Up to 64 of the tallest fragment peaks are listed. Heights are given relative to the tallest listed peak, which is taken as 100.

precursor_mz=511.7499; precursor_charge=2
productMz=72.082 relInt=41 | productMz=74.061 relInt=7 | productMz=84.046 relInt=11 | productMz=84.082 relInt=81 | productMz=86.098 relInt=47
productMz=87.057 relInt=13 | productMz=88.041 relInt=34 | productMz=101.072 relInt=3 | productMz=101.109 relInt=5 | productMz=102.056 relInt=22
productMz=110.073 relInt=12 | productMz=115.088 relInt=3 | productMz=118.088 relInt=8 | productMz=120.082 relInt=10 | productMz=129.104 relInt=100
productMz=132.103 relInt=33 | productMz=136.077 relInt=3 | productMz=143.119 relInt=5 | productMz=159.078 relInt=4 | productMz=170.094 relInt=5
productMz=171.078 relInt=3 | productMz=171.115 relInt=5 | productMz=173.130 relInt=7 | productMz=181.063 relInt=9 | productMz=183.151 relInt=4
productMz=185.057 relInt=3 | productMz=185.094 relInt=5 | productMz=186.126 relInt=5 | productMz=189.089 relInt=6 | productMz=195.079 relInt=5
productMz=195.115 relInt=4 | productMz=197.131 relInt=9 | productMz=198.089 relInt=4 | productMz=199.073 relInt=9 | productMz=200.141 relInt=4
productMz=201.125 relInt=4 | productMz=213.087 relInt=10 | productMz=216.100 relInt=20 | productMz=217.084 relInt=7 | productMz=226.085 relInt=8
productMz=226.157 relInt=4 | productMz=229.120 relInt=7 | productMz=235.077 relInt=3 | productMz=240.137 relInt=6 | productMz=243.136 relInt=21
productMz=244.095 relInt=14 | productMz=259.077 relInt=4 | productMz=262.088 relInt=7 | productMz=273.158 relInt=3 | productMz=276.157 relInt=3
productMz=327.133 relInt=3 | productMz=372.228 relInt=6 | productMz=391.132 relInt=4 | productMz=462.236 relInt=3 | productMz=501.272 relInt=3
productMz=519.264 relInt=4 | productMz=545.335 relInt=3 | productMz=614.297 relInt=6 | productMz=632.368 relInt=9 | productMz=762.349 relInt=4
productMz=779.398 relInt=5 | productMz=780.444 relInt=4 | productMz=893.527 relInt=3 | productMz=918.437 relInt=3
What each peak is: 132.10 y1 +L, 545.34 y5, 632.37 y6 +S, 779.40 y7 +M(ox), 244.10 b2 +NE, 391.13 b3 +M(ox), 762.35 b7, 243.14 y2-H2O, 226.09 b2-H2O, 327.13 b3-CH4SO, 87.06 a1, 216.10 a2, 273.16 internal SGK, 372.23 internal SGKV, 72.08 imm(V), 84.05 imm(E-H2O), 84.08 imm(K-NH3), 86.10 imm(L/I), 101.11 imm(K), 102.06 imm(E)
Best hit: NEM(ox)SGKVEL
Probability: 99%
Other contenders: none in contention
Modified residues: oxidation on M3
Elemental formula: C41H71N11O17S
Calculated monoisotopic mass: 1021.4750 Da
Backbone bonds with an ion: 5 of 8
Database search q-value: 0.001
Protein match: LIM and calponin homology domains-containing protein 1 (LIMCH1, Q9UPQ0)
Location: 699-707
Species: Homo sapiens
Neutral mass: 1021.485 Da

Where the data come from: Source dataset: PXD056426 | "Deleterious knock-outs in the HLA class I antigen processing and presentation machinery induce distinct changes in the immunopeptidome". Species: Homo sapiens. Recorded for this sample: strain: HAP1; material: cultured cells; extract: HLA class I immunopeptides (W6/32 immunoprecipitation). The peptides were analyzed without enzymatic digestion. Peptides were fragmented with HCD and the spectra were recorded on Q Exactive HF.